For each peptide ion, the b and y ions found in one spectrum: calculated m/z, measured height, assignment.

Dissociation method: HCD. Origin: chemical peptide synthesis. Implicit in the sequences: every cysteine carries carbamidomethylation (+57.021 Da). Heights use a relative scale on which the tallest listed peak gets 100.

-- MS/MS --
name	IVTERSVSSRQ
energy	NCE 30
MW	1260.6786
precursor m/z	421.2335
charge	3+
peak_mz|Relative|label
525.270|100|y9^2
574.805|53|y10^2
147.076|18|y1
213.160|6|b2
410.225|6|y7^2
477.242|5|y4
474.746|3|y8^2
663.342|2|y6

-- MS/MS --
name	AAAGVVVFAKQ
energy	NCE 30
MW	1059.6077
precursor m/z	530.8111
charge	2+
peak_mz|Relative|label
691.414|100|y6
143.081|68|b2
592.345|64|y5
493.277|53|y4
271.140|49|b4
370.208|48|b5
346.208|46|y3
275.171|44|y2
847.504|42|y8
918.541|40|y9
147.076|39|y1
214.119|22|b3
469.277|18|b6
790.482|13|y7
424.255|8|y8^2
715.414|6|b8
568.345|5|b7
989.578|3|y10
395.745|2|y7^2
459.774|2|y9^2
495.293|2|y10^2
786.451|2|b9

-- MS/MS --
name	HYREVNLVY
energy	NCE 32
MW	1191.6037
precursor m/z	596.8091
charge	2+
peak_mz|Relative|label
456.738|100|b7^2
400.196|84|b6^2
912.469|49|b7
799.385|43|b6
457.231|31|b3
506.272|16|b8^2
182.081|12|y1
1011.537|9|b8
281.150|6|y2
1055.552|6|y8
892.489|5|y7
343.174|3|b5^2
685.342|3|b5
301.130|2|b2
586.273|2|b4

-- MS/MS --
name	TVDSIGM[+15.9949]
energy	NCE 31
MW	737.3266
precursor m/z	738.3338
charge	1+
peak_mz|Relative|label
223.075|100|y2
403.182|74|b4
201.123|73|b2
316.150|47|b3
166.053|29|y1
336.159|29|y3
423.191|9|y4
538.218|9|y5
516.266|3|b5

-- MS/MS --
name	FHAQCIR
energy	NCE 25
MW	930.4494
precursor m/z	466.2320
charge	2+
peak_mz|Relative|label
647.329|100|y5
392.698|69|y6^2
285.135|60|b2
576.292|17|y4
356.172|10|b3
175.119|4|y1
448.234|4|y3
784.388|2|y6
484.230|1|b4
757.345|1|b6

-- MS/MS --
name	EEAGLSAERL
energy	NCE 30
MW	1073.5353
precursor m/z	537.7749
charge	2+
peak_mz|Relative|label
575.315|100|y5
816.457|39|y8
745.420|36|y7
488.283|24|y4
259.092|19|b2
688.399|15|y6
417.246|9|y3
373.214|7|y7^2
288.203|5|y2
330.130|3|b3
344.703|3|y6^2
387.151|3|b4
472.228|3|b9^2
408.732|2|y8^2
945.500|1|y9

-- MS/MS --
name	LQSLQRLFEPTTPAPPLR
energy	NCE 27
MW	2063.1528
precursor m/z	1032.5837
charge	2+
peak_mz|Relative|label
949.547|100|y9
1115.621|81|b9
1582.859|29|b14
482.309|23|y4
175.119|19|y1
726.426|17|b6
1338.742|16|y12
1225.658|14|y11
1078.589|13|y10
650.398|12|y6
1414.769|11|b12
751.446|10|y7
912.012|10|y16^2
811.954|6|y14^2
242.150|5|b2
329.182|5|b3

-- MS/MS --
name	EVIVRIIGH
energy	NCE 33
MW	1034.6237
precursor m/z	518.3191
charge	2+
peak_mz|Relative|label
807.520|100|y7
156.077|98|y1
213.098|61|y2
880.561|58|b8
694.436|57|y6
229.118|33|b2
404.264|30|y7^2
823.540|28|b7
595.367|22|y5
453.798|16|y8^2
597.372|14|b5
710.456|12|b6
326.182|11|y3
342.202|7|b3
439.266|5|y4
906.588|5|y8
347.722|4|y6^2
441.271|1|b4

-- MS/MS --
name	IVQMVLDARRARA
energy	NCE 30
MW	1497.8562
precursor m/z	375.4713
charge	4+
peak_mz|Relative|label
350.720|100|y6^2
579.830|76|y10^2
514.310|73|y9^2
571.327|68|b5
234.149|54|y6^3
462.598|34|y12^3
643.859|29|y11^2
386.889|24|y10^3
464.775|24|y8^2
213.160|22|b2
429.575|22|y11^3
408.233|17|y7^2
315.201|15|y5^2
343.209|15|y9^3
210.470|7|y5^3
310.186|5|y8^3
317.193|5|y3
341.218|5|b3
473.294|5|y4
237.151|2|y4^2
246.156|2|y2

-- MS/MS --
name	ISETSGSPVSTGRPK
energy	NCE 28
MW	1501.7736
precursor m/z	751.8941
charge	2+
peak_mz|Relative|label
841.489|100|y8
695.352|43|y14^2
985.543|41|y10
1072.575|35|y11
645.368|27|y6
651.836|24|y13^2
587.315|22|y12^2
1173.622|22|y12
928.521|19|y9
244.166|11|y2
201.123|8|b2
431.214|8|b4
457.288|8|y4
536.791|8|y11^2
558.336|8|y5
1259.623|8|b13
1302.665|8|y13
662.299|5|b7
744.436|5|y7
858.420|5|b9
1389.697|5|y14
330.166|3|b3
421.248|3|y8^2